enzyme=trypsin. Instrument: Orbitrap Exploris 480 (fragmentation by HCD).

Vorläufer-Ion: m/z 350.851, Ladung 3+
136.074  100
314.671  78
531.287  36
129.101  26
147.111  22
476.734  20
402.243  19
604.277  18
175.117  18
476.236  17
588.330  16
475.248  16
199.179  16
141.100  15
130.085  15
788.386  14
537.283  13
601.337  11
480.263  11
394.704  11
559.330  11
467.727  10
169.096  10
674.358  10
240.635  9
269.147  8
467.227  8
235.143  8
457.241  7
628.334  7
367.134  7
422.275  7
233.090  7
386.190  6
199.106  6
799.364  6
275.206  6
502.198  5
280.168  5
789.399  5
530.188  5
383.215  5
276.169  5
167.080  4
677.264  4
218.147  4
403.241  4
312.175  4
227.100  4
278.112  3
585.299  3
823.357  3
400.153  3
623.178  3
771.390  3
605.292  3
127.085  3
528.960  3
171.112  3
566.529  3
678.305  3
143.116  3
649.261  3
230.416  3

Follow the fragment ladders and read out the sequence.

The precursor is at m/z 350.851, its charge is 3+, and its neutral mass is 1049.531 Da.

y series, read from the C-terminus, starting from water plus a proton (19.018):
y1 147.111: +128.093 = K
y2 275.206: +128.095 = K
y3 422.275: +147.069 = F
y4 559.330: +137.055 = H
y5 674.358: +115.028 = D
y6 788.386: +114.028 = N
Last y ion to MH+: 262.15 = residues not identified by this step

These steps get as far as [gap 262.15]NDHFKK, leaving the gaps open.

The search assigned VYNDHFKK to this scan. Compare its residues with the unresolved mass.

VY weighs 262.132, for the gap of 262.15.
Total: 1049.529 Da calculated, 1049.531 Da from the precursor.

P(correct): 99%
What each peak is:
y1-H2O 129.101
y1-NH3 130.085
Imm-Y 136.074
y1 147.111
a2 235.143
y2 275.206
y4++ 280.168
internal NDH 367.134
y6-NH3++ 386.190
y6++ 394.704
y3 422.275
y7-H2O++ 467.227
y7-NH3++ 467.727
y7++ 476.236
y7++ M+1 476.734
y4 559.330
y5 674.358
y6-NH3 771.390
y6 788.386